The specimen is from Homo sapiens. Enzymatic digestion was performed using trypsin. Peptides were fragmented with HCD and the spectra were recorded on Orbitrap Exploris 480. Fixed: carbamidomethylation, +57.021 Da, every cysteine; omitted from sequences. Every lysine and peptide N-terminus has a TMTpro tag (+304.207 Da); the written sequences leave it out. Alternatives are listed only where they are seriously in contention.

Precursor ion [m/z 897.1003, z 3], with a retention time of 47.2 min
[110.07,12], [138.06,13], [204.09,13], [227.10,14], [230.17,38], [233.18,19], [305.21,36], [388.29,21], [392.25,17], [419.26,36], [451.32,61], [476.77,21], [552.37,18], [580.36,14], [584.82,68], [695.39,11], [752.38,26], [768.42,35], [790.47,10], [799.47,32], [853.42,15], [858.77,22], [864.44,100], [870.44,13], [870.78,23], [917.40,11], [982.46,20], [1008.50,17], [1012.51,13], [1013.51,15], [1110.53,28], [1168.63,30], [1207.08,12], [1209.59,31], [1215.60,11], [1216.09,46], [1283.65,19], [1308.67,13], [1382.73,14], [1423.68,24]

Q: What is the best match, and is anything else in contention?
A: SSGSETEQVVDFS(+79.97)DRETK
Estimated probability: 98%

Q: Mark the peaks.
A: 305.21 is intact tag; 392.25 is b1; 419.26 is y4++; 451.32 is y1; 476.77 is y5++; 552.37 is y2; 584.82 is y7-H3PO4++; 752.38 is b5; 853.42 is b6; 864.44 is precursor-H3PO4+++; 982.46 is b7; 1110.53 is b8; 1168.63 is y7-H3PO4; 1209.59 is b9; 1283.65 is y8-H3PO4; 1308.67 is b10; 1382.73 is y9-H3PO4; 1423.68 is b11